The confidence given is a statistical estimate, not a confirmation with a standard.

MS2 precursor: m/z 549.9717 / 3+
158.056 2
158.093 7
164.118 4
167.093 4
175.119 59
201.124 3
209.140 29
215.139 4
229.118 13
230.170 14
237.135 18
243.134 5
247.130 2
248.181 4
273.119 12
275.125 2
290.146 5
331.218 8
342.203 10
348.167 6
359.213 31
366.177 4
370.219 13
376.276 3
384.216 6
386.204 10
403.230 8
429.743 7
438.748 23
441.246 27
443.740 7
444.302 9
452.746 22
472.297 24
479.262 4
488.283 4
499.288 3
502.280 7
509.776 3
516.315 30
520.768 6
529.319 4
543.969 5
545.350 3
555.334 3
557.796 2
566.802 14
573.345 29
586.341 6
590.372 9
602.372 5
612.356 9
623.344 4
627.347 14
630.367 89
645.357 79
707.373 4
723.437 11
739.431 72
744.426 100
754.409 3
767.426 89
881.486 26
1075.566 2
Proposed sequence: (+229.16)-EITGHHVELLDR (99%)
Mods: a TMT 6/10/11-plex tag on the N-terminus | Chemical formula: C69[13C]4H119N20[15N]O22 | Calculated monoisotopic mass: 1646.8943 Da | Bond coverage: 11 of 11 | Protein match: Stretchin-Mlck, isoform U (Strn-Mlck, A0A0B4KG35) | Location: 1435-1446 | Organism: Drosophila melanogaster
Marked peaks:
mz,ion
158.093,y1-NH3
175.119,y1
201.124,internal VE-CO
209.140,internal HV-CO
215.139,internal IT
229.118,internal VE
230.170,cleaved tag
237.135,internal HV
243.134,internal EL
247.130,internal HH-CO
273.119,y2-NH3
275.125,internal HH
290.146,y2
331.218,a1
342.203,internal VEL
348.167,internal HVE-H2O
359.213,b1
366.177,internal HVE
384.216,b5++
386.204,y3-NH3
403.230,y3
441.246,y7++
443.740,b6-H2O++
444.302,a2
452.746,b6++
472.297,b2
479.262,internal HVEL
499.288,y4-NH3
502.280,b7++
509.776,y8++
516.315,y4
543.969,parent-H2O+++
545.350,a3
555.334,b3-H2O
557.796,b8-H2O++
566.802,b8++
573.345,b3
602.372,a4
612.356,b4-H2O
623.344,b9++
627.347,y5-H2O
630.367,b4
645.357,y5
739.431,a5
744.426,y6
767.426,b5
881.486,y7
1075.566,y9

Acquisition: The sample was obtained from Drosophila melanogaster. Recorded for this sample: run type: fraction series; strain: w1118; material: thorax (skeletal muscle), male; mixed conditions: age 1 week and 8 weeks; fraction: 7. Proteins were cut into peptides with trypsin. Spectra from Orbitrap Fusion, fragmentation method HCD.